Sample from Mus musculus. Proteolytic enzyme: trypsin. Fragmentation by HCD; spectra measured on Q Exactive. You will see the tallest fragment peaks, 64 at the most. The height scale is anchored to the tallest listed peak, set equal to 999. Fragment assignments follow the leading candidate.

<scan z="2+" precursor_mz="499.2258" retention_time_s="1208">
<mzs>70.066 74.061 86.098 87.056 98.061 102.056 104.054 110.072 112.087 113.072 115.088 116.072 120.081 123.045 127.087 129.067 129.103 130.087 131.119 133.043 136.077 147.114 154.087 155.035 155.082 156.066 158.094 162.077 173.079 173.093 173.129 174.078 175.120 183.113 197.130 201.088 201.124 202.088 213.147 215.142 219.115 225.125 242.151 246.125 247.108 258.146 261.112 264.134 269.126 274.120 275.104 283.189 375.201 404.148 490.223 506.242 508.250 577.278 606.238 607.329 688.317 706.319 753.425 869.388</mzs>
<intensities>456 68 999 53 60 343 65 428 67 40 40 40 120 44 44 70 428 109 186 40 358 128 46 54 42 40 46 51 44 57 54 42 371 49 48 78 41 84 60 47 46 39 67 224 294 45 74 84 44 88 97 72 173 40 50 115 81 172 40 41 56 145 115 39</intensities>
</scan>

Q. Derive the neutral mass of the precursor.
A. Using (m/z − 1.00728) × 2, the mass is 996.437 Da.

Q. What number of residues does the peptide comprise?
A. The peptide is 8 residues long.

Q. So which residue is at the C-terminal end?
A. That is arginine (R).

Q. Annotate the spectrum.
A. {"imm. E": 102.056, "imm. M": 104.054, "imm. R-17": 112.087, "imm. Y": 136.077, "y1-17": 158.094, "y1": 175.120, "a2": 264.134, "b2-18": 274.120, "b2-17": 275.104, "y3": 375.201, "b3-17": 404.148, "precursor-18^2": 490.223, "y4": 506.242, "y5": 577.278, "y6-18": 688.317, "y6": 706.319, "y7": 869.388}

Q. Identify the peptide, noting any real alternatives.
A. QYEAMAER (99%)

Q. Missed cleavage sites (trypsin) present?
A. No site was missed.